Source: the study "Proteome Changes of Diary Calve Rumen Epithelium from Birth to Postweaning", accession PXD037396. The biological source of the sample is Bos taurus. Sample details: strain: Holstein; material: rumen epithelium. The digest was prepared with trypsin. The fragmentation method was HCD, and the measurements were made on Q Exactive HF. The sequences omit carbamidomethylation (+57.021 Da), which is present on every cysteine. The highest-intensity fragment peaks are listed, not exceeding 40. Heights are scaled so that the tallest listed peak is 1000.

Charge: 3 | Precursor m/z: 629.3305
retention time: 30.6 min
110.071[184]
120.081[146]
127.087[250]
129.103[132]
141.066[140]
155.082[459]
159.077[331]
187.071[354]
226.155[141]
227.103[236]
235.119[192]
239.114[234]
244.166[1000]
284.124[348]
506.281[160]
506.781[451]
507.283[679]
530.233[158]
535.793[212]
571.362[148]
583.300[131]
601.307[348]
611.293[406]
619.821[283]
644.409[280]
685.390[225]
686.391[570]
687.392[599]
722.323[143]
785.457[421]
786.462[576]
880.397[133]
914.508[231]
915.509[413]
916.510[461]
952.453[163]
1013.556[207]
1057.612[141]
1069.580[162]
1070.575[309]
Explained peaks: 644.409 [y6]; 916.510 [y9]; 1069.580 [y11-NH3]; 952.453 [b10-H2O]
Putative peptide: GGATQQQELGSGQGSVLLR
Estimated confidence: toss-up, 60%
Neutral mass: 1884.970 Da